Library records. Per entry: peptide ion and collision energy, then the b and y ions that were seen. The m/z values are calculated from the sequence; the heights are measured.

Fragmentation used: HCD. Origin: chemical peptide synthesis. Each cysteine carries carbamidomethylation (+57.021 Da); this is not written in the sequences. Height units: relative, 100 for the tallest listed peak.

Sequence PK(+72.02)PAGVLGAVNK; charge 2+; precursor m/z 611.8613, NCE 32
147.113;12 <y1>,
261.156;24 <y2>,
298.176;100 <b2>,
301.187;1 <y6++>,
360.224;7 <y3>,
396.734;3 <b8++>,
431.261;4 <y4>,
432.253;10 <b9++>,
463.277;8 <y10++>,
488.283;12 <y5>,
523.287;3 <b5>,
563.335;6 <y11++>,
601.367;9 <y6>,
622.356;3 <b6>,
700.435;1 <y7>,
735.440;1 <b7>,
757.457;6 <y8>,
792.461;4 <b8>,
828.494;5 <y9>,
863.499;6 <b9>,
925.547;98 <y10>,
962.567;4 <b10>,
1125.663;1 <y11>

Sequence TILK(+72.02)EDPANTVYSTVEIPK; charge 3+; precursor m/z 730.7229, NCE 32
147.113;28 <y1>,
215.139;100 <b2>,
244.166;71 <y2>,
293.184;1 <y5++>,
328.223;16 <b3>,
343.708;1 <y6++>,
386.708;1 <b6++>,
387.224;1 <y7++>,
435.234;9 <b7++>,
470.753;3 <b8++>,
527.774;1 <b9++>,
528.339;12 <b4>,
578.298;21 <b10++>,
585.361;3 <y5>,
657.382;9 <b5>,
661.354;1 <y12++>,
686.408;24 <y6>,
709.364;3 <b12++>,
767.393;7 <y14++>,
772.409;43 <b6>,
773.440;48 <y7>,
803.404;3 <b14++>,
852.938;1 <b15++>,
869.461;6 <b7>,
917.459;4 <b16++>,
931.973;1 <y16++>,
936.504;64 <y8>,
940.499;27 <b8>,
988.515;5 <y17++>,
1022.528;7 <b18++>,
1035.572;12 <y9>,
1054.542;5 <b9>,
1136.620;4 <y10>,
1155.589;5 <b10>,
1250.663;4 <y11>,
1533.780;1 <y14>

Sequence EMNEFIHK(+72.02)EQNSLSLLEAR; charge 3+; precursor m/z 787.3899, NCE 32
175.119;44 <y1>,
246.156;51 <y2>,
261.090;10 <b2>,
375.133;14 <b3>,
375.199;16 <y3>,
451.197;1 <b7++>,
488.283;37 <y4>,
504.176;2 <b4>,
565.812;1 <y10++>,
601.367;58 <y5>,
615.777;1 <b9++>,
651.244;1 <b5>,
688.399;100 <y6>,
730.391;3 <y12++>,
780.343;8 <b12++>,
798.921;24 <y13++>,
801.483;29 <y7>,
888.515;21 <y8>,
901.387;1 <b7>,
928.997;9 <y15++>,
1002.558;8 <y9>,
1050.540;11 <y17++>,
1101.503;7 <b8>,
1130.616;6 <y10>,
1230.546;1 <b9>,
1259.659;8 <y11>,
1358.604;1 <b10>,
1459.775;7 <y12>

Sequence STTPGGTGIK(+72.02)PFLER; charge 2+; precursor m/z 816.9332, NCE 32
175.119;19 <y1>,
189.087;5 <b2>,
290.135;3 <b3>,
304.162;9 <y2>,
387.187;6 <b4>,
417.246;4 <y3>,
444.209;1 <b5>,
487.787;2 <y7++>,
501.230;1 <b6>,
516.298;5 <y8++>,
564.314;3 <y4>,
566.822;7 <y9++>,
623.843;6 <y11++>,
659.299;2 <b8>,
661.367;73 <y5>,
665.356;9 <b13++>,
672.370;100 <y12++>,
722.893;16 <y13++>,
729.877;1 <b14++>,
772.384;2 <b9>,
773.417;1 <y14++>,
861.483;39 <y6>,
974.567;11 <y7>,
1031.588;24 <y8>,
1069.552;2 <b11>,
1132.636;14 <y9>,
1189.658;22 <y10>,
1246.679;19 <y11>,
1343.732;36 <y12>,
1444.779;2 <y13>

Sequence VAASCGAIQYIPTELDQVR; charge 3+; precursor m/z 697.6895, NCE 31
171.113;27 <b2>,
175.119;100 <y1>,
242.150;54 <b3>,
274.187;24 <y2>,
329.182;8 <b4>,
402.246;23 <y3>,
479.254;30 <y8++>,
489.213;19 <b5>,
546.234;23 <b6>,
617.271;19 <b7>,
730.355;17 <b8>,
759.400;15 <y6>,
858.414;14 <b9>,
957.500;58 <y8>,
1021.477;2 <b10>

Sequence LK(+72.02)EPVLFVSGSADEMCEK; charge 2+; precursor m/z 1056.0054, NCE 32
147.113;5 <y1>,
276.155;2 <y2>,
314.207;100 <b2>,
443.250;83 <b3>,
540.303;8 <b4>,
639.371;19 <b5>,
752.455;15 <b6>,
772.896;1 <b14++>,
834.884;1 <y15++>,
882.333;1 <y7>,
899.524;8 <b7>,
918.431;1 <b16++>,
998.592;4 <b8>,
1026.387;7 <y9>,
1085.624;1 <b9>,
1142.646;1 <b10>,
1415.742;1 <b13>,
1544.784;1 <b14>

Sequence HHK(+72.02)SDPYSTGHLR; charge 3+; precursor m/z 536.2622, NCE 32
138.066;3 <b2++>,
175.119;56 <y1>,
238.124;6 <b3++>,
241.645;8 <y4++>,
275.125;34 <b2>,
281.640;4 <b4++>,
288.203;5 <y2>,
292.169;5 <y5++>,
335.685;10 <y6++>,
339.154;84 <b5++>,
387.680;39 <b6++>,
417.217;1 <y7++>,
425.262;9 <y3>,
465.743;29 <y8++>,
475.241;9 <b3>,
482.283;27 <y4>,
562.273;4 <b4>,
566.773;1 <y10++>,
583.331;34 <y5>,
660.292;11 <b11++>,
666.831;5 <y11++>,
670.363;100 <y6>,
677.300;66 <b5>,
716.834;3 <b12++>,
735.360;7 <y12++>,
774.353;16 <b6>,
833.426;26 <y7>,
930.479;9 <y8>,
937.416;4 <b7>,
1024.448;1 <b8>,
1045.506;1 <y9>,
1125.496;1 <b9>,
1132.538;1 <y10>,
1182.517;1 <b10>